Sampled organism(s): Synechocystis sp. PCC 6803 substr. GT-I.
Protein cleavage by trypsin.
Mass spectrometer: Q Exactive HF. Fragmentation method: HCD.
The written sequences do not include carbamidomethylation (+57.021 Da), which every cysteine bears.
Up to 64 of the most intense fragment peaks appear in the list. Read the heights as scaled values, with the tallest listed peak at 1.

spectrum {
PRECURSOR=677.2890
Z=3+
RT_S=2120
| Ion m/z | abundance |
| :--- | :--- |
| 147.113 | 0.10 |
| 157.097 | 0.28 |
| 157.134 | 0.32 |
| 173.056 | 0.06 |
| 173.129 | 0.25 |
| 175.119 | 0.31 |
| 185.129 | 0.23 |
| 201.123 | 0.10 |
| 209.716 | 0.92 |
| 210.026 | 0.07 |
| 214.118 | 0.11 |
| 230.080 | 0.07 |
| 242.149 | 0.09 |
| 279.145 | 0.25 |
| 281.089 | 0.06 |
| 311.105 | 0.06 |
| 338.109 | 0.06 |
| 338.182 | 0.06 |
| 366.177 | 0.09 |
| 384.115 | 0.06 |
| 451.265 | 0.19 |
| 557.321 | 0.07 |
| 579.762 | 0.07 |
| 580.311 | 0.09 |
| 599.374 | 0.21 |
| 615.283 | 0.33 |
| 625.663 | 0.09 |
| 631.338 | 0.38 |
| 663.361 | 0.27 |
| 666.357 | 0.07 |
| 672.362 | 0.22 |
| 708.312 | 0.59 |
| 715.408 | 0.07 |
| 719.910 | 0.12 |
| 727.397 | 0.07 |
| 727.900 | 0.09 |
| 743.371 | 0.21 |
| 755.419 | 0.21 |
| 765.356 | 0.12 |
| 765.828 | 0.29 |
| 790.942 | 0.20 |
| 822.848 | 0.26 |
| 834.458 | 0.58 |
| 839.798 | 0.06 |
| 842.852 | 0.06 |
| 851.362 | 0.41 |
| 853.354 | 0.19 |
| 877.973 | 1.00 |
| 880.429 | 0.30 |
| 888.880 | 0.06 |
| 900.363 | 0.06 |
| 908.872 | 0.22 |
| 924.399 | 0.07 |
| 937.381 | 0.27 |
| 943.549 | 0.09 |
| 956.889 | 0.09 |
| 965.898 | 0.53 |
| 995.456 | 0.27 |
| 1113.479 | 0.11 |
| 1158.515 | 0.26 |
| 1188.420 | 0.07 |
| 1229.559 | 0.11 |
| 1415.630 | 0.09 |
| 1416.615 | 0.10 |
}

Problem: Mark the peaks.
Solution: y1 +R = 175.119; y2 +Y = 338.182; y3 +L = 451.265; y4 +E = 580.311; y5 +Y = 743.371; y6 +H = 880.429; y7 +D = 995.456; y8 +Y = 1158.515; y8²⁺ = 579.762; y9 +A = 1229.559; y9²⁺ = 615.283; y11 +GE = 1415.630; y11²⁺ = 708.312; y12²⁺ +N(deam) = 765.828; y13²⁺ +N = 822.848; y14²⁺ +G = 851.362; y15²⁺ +N(deam) = 908.872; y16²⁺ +G = 937.381; y17²⁺ +G = 965.898; b2 +VG = 157.097; b3 +G = 214.118; y14-NH3²⁺ = 842.852; y15-NH3²⁺ = 900.363; y17-H2O²⁺ = 956.889; int(GN(deam)) = 173.056

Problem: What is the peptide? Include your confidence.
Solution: VGGN(deam)GNN(deam)GEAYDHYELYR
Reliability: 0.98

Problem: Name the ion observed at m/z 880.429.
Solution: The identity of the m/z 880.429 peak is y6: the last 6 residues (HYELYR), charge 1+.

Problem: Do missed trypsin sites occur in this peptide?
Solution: Count: 0.

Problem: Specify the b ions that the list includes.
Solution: b2 and b3.

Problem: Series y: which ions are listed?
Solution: y1, y2, y3, y4, y5, y6, y7, y8, y9, y11, y12, y13, y14, y15, y16 and y17.